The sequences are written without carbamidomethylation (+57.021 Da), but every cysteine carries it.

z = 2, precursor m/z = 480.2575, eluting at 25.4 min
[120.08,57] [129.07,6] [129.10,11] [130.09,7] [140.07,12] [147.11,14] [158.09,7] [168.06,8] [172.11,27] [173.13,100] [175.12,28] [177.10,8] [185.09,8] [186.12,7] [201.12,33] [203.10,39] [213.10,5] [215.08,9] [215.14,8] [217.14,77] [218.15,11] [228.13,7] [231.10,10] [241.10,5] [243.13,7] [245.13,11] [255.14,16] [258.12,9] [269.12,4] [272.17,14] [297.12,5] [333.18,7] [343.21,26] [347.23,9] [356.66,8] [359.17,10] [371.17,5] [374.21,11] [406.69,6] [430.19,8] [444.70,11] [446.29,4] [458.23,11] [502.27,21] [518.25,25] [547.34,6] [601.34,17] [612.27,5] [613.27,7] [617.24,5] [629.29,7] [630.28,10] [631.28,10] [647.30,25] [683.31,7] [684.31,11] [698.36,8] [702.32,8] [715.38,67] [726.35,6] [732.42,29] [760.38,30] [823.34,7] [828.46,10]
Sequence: MINVQAQR (near certain, 99%)
PTMs: none | Molecular formula: C39H70N14O12S | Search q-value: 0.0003 | Residues the ladder does not order: A6-Q7
Annotation:
175.12  y1
374.21  y3
502.27  y4
601.34  y5
715.38  y6
828.46  y7
245.13  b2
359.17  b3
158.09  y1-NH3
698.36  y6-NH3
217.14  a2

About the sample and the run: Sample: Mus musculus. Recorded for this sample: strain: C57BL/6J; material: quadriceps muscle; extract: multiplexed kinase inhibitor bead enrichment. enzyme=trypsin. Instrument and fragmentation method: Q Exactive HF, HCD.